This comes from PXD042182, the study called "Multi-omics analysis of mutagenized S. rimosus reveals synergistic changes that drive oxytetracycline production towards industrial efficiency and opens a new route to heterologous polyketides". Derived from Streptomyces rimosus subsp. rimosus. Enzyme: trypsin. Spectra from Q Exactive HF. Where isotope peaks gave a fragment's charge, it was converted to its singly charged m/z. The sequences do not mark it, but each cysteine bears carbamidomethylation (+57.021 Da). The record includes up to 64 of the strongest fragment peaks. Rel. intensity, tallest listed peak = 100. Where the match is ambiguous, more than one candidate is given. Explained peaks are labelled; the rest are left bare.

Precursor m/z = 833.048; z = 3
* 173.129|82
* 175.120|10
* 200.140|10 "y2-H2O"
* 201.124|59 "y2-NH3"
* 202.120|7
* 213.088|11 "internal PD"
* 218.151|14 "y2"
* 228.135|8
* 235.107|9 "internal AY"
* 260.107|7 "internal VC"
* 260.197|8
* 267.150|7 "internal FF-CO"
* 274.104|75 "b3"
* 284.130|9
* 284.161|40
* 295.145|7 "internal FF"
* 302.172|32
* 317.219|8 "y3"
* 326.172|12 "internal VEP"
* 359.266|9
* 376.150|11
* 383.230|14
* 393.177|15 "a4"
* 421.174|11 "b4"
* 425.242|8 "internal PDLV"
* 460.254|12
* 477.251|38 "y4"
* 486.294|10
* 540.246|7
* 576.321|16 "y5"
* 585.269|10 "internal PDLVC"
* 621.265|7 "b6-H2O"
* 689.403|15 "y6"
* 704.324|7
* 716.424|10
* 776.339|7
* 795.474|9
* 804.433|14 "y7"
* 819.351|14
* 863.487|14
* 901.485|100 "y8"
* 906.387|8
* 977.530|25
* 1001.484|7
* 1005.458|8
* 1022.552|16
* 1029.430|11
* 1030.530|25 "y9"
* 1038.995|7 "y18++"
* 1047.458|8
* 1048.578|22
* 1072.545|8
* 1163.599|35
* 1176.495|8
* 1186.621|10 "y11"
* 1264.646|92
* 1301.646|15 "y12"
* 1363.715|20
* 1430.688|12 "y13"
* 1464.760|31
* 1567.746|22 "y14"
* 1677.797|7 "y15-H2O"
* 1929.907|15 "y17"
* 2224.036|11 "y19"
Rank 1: TGDFFAYQHEDGVEPDLVCVAK (prob. 0.99)
Mods: only the fixed ones
Formula: C111H161N27O37S
Calculated mass: 2496.1267 Da
Explained intensity: 48%
Backbone bonds with an ion: 15 of 21
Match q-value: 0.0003
Protein: Putrescine aminotransferase (patA1, A0ABY3YVX3)
Neutral mass: 2496.122 Da
Stretches of unproven order: T1-D3, A6-Q8, G12-V13, A21-K22